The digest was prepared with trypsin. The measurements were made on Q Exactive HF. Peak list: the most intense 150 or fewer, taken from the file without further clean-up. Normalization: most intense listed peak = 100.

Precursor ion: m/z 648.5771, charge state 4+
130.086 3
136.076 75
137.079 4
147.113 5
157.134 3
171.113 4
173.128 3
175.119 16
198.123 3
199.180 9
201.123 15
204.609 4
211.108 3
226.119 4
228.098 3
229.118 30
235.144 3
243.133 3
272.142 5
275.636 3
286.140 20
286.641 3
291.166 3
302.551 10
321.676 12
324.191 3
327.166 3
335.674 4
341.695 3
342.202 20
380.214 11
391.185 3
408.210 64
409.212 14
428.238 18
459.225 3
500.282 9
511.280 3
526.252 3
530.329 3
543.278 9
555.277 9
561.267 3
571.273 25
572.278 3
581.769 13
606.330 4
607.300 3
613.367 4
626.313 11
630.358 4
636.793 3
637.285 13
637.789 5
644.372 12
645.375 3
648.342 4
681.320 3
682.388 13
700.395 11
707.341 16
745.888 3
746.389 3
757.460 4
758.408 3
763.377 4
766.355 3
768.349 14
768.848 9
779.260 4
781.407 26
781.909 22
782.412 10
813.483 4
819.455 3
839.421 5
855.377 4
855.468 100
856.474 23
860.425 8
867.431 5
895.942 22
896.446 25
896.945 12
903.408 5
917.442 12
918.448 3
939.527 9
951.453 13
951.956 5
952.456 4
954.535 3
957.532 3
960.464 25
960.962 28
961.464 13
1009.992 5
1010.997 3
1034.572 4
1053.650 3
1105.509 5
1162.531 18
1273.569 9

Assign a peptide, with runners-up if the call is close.
KNGSIISIGSVSSAQGGMGPHAYTGSK
Estimated probability: 0.99

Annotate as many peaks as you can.
130.086,y1-NH3
136.076,imm Y
137.079,imm Y+i
147.113,y1
226.119,b2-NH3
291.166,y3
341.695,b7-H2O²⁺
459.225,y9²⁺
500.282,b5
555.277,y5
581.769,y12²⁺
613.367,b6
626.313,y6
636.793,y13-H2O²⁺
637.285,y13-NH3²⁺
637.789,y13-NH3²⁺+i
681.320,y14²⁺
682.388,b7-H2O
700.395,b7
763.377,y7
768.349,y16²⁺
768.848,y16²⁺+i
813.483,b8
860.425,y8
917.442,y9
918.448,y9+i
939.527,b10-H2O
957.532,b10
1105.509,y11
1162.531,y12
1273.569,y13-NH3

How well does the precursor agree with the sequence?
The calculated m/z equals 648.5775; accordingly, the error equals -0.6 ppm.